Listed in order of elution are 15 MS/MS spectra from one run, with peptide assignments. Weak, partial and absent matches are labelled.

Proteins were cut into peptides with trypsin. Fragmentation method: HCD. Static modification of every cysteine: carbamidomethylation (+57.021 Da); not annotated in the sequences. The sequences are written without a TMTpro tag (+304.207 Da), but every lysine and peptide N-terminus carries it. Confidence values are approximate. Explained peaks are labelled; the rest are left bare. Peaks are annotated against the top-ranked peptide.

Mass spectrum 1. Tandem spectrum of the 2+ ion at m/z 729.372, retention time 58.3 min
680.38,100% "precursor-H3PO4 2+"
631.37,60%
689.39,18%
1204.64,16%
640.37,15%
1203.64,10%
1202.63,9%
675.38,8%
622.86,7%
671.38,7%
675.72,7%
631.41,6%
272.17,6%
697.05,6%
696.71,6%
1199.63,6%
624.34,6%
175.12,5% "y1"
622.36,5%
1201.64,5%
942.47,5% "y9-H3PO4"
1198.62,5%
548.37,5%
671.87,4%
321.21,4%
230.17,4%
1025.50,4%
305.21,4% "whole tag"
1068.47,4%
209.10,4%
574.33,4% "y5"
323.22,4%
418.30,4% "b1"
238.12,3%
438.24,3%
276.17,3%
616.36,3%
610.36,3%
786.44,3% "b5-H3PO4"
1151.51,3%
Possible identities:
#1 LGNQS[Phospho]LQASR | 0.45
#2 something else | 0.55

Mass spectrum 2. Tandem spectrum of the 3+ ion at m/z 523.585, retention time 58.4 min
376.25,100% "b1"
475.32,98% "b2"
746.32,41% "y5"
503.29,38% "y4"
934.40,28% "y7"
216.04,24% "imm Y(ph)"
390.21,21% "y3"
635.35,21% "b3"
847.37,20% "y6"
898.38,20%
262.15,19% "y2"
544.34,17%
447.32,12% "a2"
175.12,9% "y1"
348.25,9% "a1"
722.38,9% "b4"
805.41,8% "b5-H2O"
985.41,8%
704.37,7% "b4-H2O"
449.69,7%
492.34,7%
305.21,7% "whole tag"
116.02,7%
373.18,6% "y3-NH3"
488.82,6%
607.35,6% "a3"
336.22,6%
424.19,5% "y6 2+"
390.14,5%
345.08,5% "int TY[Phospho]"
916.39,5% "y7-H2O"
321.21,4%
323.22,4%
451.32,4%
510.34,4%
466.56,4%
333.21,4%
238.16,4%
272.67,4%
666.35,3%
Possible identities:
#1 AVCSTY[Phospho]LQSR | 0.98
Intensity explained: 81%
Residues the ladder does not order: none

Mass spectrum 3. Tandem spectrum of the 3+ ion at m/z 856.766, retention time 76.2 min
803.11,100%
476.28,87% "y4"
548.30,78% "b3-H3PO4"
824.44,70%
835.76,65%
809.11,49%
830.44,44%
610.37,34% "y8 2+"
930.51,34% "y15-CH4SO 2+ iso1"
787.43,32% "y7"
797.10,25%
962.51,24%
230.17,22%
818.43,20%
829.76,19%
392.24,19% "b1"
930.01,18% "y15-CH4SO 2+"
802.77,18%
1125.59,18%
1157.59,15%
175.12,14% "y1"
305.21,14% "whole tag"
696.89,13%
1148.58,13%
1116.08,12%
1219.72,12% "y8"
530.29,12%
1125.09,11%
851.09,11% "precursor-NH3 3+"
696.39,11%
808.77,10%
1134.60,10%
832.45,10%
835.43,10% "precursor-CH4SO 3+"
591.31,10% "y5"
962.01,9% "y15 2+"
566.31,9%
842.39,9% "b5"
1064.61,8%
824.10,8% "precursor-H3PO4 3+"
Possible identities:
#1 SSS[Phospho]PVSGTM[Oxidation]DKPVDLSTR | 0.75
#2 SS[Phospho]SPVSGTM[Oxidation]DKPVDLSTR | 0.10
#3 something else | 0.15
Localization is not certain.

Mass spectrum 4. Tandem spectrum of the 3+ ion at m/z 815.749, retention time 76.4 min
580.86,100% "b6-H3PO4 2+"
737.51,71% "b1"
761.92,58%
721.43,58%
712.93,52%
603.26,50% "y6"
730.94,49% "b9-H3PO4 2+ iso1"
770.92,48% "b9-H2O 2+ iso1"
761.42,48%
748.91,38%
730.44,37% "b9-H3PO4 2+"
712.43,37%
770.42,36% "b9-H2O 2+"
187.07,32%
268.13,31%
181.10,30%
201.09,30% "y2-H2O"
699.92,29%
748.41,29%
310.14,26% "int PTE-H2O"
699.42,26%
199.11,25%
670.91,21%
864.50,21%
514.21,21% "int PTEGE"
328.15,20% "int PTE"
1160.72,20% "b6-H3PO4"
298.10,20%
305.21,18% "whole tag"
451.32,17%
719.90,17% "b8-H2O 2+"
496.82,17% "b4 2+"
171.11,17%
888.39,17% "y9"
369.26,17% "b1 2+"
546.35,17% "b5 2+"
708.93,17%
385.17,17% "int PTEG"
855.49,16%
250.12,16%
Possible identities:
#1 KPASVS[Phospho]PTTPTSPTEGEA | 0.90
Intensity explained: 50%
Residues the ladder does not order: P2-S4, S6-T9, P10-S12, P13-A18

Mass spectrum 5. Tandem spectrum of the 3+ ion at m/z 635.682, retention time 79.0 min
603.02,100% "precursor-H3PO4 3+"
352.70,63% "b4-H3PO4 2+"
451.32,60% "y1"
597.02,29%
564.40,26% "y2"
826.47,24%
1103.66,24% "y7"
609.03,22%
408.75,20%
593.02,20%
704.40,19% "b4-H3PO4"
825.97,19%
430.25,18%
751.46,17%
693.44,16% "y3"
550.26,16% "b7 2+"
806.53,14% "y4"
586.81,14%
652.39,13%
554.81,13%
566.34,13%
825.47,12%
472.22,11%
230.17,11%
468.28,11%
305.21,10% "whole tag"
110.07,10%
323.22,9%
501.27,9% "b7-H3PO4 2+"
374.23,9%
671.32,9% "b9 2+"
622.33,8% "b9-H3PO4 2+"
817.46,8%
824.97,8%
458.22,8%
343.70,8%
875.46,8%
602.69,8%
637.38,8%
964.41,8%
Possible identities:
#1 RSSS[Phospho]PAELELK | 0.90
Intensity explained: 51%
Residues the ladder does not order: R1-S4, P5-E7

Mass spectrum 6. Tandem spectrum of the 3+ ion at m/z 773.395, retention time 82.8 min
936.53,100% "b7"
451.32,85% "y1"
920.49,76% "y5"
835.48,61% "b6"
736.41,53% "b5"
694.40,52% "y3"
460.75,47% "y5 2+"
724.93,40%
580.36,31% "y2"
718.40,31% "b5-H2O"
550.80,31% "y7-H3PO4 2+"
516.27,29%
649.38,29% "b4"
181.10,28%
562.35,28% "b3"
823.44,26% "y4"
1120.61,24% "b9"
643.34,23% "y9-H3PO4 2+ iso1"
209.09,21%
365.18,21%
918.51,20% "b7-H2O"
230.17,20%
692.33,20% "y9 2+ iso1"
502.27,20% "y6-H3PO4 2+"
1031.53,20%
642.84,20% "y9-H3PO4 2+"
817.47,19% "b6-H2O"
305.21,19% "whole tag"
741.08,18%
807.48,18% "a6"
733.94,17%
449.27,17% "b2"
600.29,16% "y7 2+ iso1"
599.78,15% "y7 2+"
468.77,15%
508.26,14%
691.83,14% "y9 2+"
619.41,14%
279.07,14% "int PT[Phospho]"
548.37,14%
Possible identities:
#1 GSLSSVTPSPT[Phospho]PENEK | 0.99
Intensity explained: 77%
Residues the ladder does not order: G1-S2, P8-S9, P10-T11

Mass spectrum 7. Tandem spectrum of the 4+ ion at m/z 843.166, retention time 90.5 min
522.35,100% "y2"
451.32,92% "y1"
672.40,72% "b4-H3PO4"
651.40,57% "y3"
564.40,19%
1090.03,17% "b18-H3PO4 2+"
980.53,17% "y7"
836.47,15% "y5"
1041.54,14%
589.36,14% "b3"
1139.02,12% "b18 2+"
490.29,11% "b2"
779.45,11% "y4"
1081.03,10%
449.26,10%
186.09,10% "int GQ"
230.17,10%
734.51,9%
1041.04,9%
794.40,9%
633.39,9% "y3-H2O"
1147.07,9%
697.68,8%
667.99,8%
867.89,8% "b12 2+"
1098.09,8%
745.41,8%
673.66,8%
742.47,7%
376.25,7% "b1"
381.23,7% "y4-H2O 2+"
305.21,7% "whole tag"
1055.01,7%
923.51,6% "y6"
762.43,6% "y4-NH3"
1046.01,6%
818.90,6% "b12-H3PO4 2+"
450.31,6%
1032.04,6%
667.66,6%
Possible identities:
#1 ANVT[Phospho]PQSS[Phospho]SELRPTTTAALGSGQEAK | 0.35
#2 ANVT[Phospho]PQSSS[Phospho]ELRPTTTAALGSGQEAK | 0.30
#3 ANVT[Phospho]PQS[Phospho]SSELRPTTTAALGSGQEAK | 0.25
Localization is not certain.

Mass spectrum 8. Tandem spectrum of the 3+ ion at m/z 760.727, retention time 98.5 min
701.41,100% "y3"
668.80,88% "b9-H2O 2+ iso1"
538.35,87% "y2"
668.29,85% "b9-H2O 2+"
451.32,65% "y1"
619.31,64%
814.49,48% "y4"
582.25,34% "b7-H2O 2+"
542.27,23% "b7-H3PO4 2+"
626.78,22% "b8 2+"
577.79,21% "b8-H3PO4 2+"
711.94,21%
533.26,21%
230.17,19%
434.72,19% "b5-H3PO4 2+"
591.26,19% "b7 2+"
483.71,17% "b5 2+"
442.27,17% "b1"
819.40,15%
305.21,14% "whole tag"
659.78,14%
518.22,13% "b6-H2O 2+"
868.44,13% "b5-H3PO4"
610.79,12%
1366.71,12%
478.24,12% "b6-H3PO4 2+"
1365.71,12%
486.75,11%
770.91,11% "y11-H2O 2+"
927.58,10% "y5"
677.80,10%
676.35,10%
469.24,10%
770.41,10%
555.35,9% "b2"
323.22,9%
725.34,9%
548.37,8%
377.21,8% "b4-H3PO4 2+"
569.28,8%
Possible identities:
#1 HLS[Phospho]EDSQATLLYSK | 0.95
Intensity explained: 73%
Residues the ladder does not order: S3-D5, S6-Q7

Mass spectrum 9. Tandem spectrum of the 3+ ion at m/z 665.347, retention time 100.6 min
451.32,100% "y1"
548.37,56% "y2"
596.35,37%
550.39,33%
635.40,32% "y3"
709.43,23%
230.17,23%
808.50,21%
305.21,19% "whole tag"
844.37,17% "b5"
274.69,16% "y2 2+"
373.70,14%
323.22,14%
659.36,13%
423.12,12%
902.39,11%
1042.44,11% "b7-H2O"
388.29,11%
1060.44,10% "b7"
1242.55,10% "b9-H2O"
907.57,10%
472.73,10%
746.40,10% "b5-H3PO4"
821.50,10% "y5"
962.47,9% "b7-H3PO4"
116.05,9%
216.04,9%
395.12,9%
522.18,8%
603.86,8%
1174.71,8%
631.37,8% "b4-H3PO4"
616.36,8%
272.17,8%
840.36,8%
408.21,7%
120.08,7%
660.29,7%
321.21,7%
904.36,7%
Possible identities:
#1 SGS[Phospho]LDSELSVSPK | 0.55
#2 S[Phospho]GSLDSELSVSPK | 0.40
Localization is not certain.

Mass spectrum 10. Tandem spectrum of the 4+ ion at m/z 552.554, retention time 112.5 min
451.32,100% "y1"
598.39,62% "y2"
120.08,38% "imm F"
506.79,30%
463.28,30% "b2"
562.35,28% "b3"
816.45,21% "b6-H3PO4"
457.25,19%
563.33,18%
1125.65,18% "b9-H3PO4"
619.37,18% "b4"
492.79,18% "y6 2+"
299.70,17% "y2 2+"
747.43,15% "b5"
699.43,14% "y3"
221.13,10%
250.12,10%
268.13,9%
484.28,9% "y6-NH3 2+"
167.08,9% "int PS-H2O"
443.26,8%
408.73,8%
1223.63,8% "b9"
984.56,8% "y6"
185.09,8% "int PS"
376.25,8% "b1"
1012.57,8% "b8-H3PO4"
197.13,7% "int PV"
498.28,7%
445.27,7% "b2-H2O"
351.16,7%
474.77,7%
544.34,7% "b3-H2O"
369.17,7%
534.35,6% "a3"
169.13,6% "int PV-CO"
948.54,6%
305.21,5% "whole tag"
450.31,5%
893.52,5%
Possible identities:
#1 ASVGQS[Phospho]PVLPSTTFK | 0.99
Intensity explained: 75%
Residues the ladder does not order: S6-L9, P10-T12

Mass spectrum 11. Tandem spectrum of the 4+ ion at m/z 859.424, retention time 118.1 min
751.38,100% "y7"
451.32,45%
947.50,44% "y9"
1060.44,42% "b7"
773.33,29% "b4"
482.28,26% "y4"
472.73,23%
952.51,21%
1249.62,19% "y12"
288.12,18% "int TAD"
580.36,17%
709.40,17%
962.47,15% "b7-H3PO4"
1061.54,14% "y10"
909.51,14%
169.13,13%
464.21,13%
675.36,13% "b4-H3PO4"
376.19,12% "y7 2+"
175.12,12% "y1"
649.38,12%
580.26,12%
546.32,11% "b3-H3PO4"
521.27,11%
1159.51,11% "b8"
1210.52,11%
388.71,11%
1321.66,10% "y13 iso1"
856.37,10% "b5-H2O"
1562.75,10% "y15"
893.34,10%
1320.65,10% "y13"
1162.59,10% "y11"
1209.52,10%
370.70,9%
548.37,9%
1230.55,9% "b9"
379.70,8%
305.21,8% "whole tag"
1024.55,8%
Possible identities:
#1 TS[Phospho]AETADVATSELLVNQASTNPVPGDGLHR | 0.65
#2 T[Phospho]SAETADVATSELLVNQASTNPVPGDGLHR | 0.25
Localization is not certain.

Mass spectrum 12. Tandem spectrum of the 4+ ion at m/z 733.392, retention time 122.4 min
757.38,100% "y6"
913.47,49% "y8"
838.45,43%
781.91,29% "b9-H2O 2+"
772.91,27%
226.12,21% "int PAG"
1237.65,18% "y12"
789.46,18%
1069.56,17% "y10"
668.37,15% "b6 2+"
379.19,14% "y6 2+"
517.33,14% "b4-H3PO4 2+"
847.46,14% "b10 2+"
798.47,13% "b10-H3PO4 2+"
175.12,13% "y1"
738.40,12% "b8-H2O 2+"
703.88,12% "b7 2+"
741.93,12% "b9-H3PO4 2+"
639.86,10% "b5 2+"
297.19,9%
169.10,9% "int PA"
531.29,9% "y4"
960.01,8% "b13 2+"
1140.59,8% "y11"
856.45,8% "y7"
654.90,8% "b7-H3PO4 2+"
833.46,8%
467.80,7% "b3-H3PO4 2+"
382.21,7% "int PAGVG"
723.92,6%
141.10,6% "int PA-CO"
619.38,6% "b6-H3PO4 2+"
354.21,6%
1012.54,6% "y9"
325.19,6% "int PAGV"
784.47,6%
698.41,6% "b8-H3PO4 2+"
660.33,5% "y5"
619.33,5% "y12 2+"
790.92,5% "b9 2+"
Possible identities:
#1 KQS[Phospho]VFGASSLPAGVGVPEQLDR | 0.95
Intensity explained: 79%
Residues the ladder does not order: K1-F5, Q19-D21

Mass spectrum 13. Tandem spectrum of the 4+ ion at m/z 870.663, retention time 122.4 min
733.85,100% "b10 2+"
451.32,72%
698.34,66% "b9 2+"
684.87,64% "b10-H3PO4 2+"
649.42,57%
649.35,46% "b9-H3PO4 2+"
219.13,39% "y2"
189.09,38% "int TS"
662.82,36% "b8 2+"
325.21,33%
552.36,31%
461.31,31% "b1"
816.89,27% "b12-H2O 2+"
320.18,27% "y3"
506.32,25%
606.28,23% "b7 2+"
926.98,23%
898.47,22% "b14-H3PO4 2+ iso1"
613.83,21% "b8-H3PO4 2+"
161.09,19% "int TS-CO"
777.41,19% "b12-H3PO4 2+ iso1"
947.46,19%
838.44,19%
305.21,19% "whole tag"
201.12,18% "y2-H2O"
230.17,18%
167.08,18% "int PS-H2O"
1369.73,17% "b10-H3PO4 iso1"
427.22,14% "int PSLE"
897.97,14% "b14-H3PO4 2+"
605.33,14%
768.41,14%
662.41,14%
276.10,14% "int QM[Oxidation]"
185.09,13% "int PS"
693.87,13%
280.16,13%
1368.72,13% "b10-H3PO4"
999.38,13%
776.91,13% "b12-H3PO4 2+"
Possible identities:
#1 RPS[Phospho]HEGYLAAPSLEGPGPDGDGQM[Oxidation]QLVTSL | 0.85
#2 something else | 0.15
Intensity explained: 66%
Residues the ladder does not order: P2-Y7, P11-V27, S29-L30

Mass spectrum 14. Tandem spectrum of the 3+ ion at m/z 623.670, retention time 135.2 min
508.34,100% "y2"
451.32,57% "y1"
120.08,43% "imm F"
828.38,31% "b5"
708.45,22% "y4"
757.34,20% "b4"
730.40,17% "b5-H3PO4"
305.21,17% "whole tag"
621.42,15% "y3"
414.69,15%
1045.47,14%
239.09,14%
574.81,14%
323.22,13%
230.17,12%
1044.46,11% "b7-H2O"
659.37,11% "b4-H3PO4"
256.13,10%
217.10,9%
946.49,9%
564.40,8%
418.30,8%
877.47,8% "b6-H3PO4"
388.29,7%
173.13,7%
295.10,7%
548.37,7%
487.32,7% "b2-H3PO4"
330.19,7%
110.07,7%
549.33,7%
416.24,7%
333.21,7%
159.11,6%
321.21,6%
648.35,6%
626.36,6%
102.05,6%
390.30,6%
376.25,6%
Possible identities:
#1 S[Phospho]LGDAFSVSLGK | 0.90
Intensity explained: 61%
Residues the ladder does not order: S1-D4, F6-V8

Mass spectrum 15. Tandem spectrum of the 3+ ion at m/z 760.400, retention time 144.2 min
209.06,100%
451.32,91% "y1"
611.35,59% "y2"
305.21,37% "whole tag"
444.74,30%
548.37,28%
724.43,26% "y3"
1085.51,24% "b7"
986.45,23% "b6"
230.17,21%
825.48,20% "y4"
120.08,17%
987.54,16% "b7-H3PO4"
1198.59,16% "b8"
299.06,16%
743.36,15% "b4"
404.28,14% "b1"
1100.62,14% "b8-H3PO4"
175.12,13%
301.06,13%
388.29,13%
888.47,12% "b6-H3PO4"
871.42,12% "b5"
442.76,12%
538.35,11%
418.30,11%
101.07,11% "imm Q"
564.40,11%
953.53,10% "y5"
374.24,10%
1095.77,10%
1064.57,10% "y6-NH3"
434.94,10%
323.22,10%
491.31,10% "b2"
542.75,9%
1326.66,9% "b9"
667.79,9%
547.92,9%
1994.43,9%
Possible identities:
#1 VST[Phospho]AQDVIQQTLCK | 0.90
#2 VS[Phospho]TAQDVIQQTLCK | 0.05
Localization is not certain.
Intensity explained: 54%
Residues the ladder does not order: T3-A4